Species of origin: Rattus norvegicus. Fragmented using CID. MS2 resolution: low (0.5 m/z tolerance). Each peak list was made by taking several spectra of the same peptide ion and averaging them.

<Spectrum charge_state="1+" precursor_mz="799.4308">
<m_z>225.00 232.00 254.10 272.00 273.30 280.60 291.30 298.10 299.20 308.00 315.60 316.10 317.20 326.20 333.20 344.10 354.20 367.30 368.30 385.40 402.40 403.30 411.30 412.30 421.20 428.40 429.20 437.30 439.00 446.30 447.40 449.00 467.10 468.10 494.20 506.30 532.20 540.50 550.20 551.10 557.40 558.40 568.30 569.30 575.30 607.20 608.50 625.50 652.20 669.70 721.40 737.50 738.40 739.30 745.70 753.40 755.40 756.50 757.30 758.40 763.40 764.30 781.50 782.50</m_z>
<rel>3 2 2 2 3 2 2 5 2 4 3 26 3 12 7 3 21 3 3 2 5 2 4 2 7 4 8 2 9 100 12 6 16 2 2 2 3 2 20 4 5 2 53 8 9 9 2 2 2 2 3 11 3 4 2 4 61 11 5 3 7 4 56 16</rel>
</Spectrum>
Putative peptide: Q(pyro)LEITGR
Estimated probability: 99%
Modified residues: cyclisation to pyroglutamate on Q1
Elemental formula: C34H58N10O12
Calculated monoisotopic mass: 798.4236 Da
Intensity explained: 55%
Residues the ladder does not order: Q1-L2, I4-T5, G6-R7
Interpreted peaks:
ion	m/z
y3-NH3	316.10
a3	326.20
b3	354.20
y4	446.30
y4 isotope	447.40
b5-H2O	550.20
b5-H2O isotope	551.10
b5	568.30
b5 isotope	569.30
y5	575.30
b6-H2O	607.20
p-H2O	781.50